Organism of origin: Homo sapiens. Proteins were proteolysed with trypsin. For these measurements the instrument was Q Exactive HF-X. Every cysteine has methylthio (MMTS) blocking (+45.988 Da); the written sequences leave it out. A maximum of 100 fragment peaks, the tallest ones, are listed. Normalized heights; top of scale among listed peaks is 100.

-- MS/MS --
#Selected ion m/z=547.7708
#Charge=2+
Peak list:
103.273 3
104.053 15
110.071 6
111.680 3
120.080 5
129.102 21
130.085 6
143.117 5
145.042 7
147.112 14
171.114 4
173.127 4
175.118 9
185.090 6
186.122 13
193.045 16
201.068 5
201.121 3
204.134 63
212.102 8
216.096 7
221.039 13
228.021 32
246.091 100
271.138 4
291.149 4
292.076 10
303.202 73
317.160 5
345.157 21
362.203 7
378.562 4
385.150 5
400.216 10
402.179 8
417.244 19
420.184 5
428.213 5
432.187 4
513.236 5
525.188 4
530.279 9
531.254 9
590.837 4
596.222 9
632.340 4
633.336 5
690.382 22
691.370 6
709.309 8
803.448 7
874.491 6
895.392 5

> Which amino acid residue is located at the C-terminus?
K, that is, lysine.

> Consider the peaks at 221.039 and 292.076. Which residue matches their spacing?
Gap of 71.037 observed, consistent with residue mass 71.037 for alanine (A).

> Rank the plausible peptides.
ACALSQINTK, 99%

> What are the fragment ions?
y(1) 147.112; y(3) 362.203; y(6) 690.382; y(7) 803.448; y(8) 874.491; b(2) 221.039; b(3) 292.076; y(1)-H2O 129.102; y(1)-NH3 130.085; a(2) 193.045

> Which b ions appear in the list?
b2 and b3.